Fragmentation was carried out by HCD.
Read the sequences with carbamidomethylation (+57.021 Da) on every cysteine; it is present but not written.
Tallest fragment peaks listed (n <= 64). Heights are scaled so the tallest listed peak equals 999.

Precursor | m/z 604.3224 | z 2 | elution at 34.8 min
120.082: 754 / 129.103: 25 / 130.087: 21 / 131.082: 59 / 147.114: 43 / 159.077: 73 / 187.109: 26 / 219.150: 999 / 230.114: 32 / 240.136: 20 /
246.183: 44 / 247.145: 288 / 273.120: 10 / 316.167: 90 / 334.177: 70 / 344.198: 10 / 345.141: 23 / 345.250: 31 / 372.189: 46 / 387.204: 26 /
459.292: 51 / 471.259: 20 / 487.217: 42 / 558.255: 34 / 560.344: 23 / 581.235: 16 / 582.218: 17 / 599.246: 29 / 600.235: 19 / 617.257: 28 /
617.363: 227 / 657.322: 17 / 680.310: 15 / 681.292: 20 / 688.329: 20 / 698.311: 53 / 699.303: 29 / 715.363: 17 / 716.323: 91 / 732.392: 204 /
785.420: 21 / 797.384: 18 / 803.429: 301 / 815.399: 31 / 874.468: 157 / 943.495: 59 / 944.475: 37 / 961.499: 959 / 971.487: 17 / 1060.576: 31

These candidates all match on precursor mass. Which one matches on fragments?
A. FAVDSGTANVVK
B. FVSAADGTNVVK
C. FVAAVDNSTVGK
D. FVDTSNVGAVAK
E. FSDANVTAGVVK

Choice B (FVSAADGTNVVK). Matched ions (b and y): 5 for A, 13 for B, 4 for C, 4 for D and 4 for E.

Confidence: 0.99
Ion assignments: 120.082 = imm(F); 129.103 = y1-H2O; 130.087 = y1-NH3; 131.082 = internal SA-CO; 147.114 = y1; 159.077 = internal SA; 187.109 = internal VS; 219.150 = a2; 230.114 = internal SAA; 246.183 = y2; 247.145 = b2; 273.120 = internal GTN; 316.167 = b3-H2O; 334.177 = b3; 345.141 = internal SAAD; 345.250 = y3; 372.189 = internal GTNV; 387.204 = b4-H2O; 459.292 = y4; 560.344 = y5; 617.363 = y6; 715.363 = y7-NH3; 732.392 = y7; 785.420 = y8-H2O; 803.429 = y8; 874.468 = y9; 943.495 = y10-H2O; 944.475 = y10-NH3; 961.499 = y10; 1060.576 = y11